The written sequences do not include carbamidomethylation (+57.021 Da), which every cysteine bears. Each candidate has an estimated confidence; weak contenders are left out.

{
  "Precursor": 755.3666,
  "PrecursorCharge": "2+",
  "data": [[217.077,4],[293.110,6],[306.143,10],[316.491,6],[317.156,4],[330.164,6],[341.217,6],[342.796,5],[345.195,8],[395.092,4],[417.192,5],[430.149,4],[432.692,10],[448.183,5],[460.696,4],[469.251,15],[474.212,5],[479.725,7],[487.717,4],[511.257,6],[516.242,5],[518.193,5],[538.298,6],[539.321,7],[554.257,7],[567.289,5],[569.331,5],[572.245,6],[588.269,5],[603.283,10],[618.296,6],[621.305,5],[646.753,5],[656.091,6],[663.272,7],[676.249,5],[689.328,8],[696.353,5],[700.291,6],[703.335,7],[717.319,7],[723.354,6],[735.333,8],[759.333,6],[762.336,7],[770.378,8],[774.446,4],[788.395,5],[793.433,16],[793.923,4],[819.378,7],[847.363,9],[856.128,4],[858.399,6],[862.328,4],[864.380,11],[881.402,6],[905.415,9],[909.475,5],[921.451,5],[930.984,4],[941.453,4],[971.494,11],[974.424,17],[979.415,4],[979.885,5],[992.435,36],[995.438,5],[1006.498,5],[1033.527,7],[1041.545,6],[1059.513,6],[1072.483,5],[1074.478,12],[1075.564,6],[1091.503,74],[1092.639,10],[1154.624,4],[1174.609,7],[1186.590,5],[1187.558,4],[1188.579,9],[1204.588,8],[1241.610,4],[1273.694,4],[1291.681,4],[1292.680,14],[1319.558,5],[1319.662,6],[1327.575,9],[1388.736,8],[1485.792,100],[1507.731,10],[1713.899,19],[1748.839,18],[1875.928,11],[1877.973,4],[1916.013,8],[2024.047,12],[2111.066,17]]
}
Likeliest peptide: SELSGNFEQVIVGM
Estimated probability: 99%
Alternatives: n/a
PTMs: none; Chemical formula: C65H104N16O23S; Calculated mass: 1508.7181 Da; Precursor error: +0.4 ppm; Share of listed intensity explained: 26%; Bond coverage: 9 of 13; Taxon: Homo sapiens; Cleavage: one end was not made by the enzyme; Stretches of unproven order: S1-L3, V12-M14
Assigned peaks:
306.143  y3
330.164  b3
341.217  internal-QVI
417.192  b4
448.183  internal-GNFE
474.212  b5
588.269  b6
717.319  b7-H2O
735.333  b7
847.363  b8-NH3
864.380  b8
974.424  b9-H2O
992.435  b9
1074.478  b10-NH3
1091.503  b10
1186.590  b11-H2O
1187.558  b11-NH3
1204.588  b11

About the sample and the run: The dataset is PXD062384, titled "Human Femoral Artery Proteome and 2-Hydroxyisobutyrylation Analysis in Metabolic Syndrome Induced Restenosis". Sample organism: Homo sapiens. Proteolysis: trypsin. Acquisition instrument: timsTOF Pro. Fragment m/z values are singly charged equivalents where a charge could be assigned, and as recorded otherwise.